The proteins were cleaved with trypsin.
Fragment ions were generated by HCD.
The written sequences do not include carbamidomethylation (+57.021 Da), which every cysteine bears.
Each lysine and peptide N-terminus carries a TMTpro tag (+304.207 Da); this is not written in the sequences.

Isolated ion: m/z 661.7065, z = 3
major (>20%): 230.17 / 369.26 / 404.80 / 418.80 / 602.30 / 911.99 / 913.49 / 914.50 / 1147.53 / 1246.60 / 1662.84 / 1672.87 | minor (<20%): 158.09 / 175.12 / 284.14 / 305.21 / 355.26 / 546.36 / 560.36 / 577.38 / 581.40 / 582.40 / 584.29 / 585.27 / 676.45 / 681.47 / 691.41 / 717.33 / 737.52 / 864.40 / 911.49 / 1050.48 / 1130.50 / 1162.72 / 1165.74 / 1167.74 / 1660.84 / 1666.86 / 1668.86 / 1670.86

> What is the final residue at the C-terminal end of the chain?
Arginine [R].

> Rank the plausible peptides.
KVPWFDQQNGR
Est. probability: 99%
Runners-up: none in contention

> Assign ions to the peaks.
175.12 → y1
602.30 → y5
717.33 → y6
864.40 → y7
1050.48 → y8
1147.53 → y9
1246.60 → y10
737.52 → b1
369.26 → b1++
418.80 → b2++
560.36 → b4++
691.41 → b6++
158.09 → y1-NH3
585.27 → y5-NH3
1130.50 → y9-NH3
284.14 → PW internal
305.21 → cleaved tag

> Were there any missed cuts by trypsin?
1: after K1.